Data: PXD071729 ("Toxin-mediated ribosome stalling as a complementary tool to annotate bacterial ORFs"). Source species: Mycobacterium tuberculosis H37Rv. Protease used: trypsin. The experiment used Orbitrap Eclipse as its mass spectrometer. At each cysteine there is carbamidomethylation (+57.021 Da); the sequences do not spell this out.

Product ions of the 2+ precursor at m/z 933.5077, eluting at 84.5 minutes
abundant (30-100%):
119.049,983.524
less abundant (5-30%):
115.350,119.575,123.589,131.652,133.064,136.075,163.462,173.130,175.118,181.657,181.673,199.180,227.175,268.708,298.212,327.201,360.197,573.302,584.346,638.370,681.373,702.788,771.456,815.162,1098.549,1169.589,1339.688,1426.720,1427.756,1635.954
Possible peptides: {"LIAAASGIADPDVVNVGQR": "99%"}
PTMs: none | Matched intensity: 49% | Cleavages seen: 11 of 18 | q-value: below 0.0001 | Protein's organism: Mycobacterium tuberculosis | Precursor neutral mass: 1865.001 Da
Marked peaks:
175.118	y1
199.180	a2
227.175	b2
298.212	b3
327.201	internal-IAAA
360.197	y3
573.302	y5
584.346	b7
983.524	y9
1098.549	y10
1169.589	y11
1339.688	y13
1426.720	y14